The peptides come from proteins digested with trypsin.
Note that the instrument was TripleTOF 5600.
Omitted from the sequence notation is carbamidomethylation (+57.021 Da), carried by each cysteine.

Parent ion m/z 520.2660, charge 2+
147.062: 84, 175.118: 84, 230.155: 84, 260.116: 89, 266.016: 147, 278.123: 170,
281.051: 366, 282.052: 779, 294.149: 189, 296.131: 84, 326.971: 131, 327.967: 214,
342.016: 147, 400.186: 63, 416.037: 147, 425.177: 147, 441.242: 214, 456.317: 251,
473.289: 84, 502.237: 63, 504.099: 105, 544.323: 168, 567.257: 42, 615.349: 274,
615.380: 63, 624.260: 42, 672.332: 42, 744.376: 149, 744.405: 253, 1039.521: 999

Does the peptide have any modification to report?
Modifications to report: none.

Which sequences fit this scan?
1. SAHEAAGAAVR [99%]

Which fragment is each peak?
{"y1+": 175.118, "b3-H2O+": 278.123, "b3+": 296.131, "b4+": 425.177, "y9++": 441.242, "y5+": 473.289, "y6+": 544.323, "b6+": 567.257, "y7+": 615.349, "y8+": 744.405}

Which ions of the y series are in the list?
y1, y5, y6, y7, y8 and y9.

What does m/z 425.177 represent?
At m/z 425.177 the ion is b4+, which denotes the first 4 residues (SAHE), charge 1+.

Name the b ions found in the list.
b3, b4 and b6.

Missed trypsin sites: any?
Zero.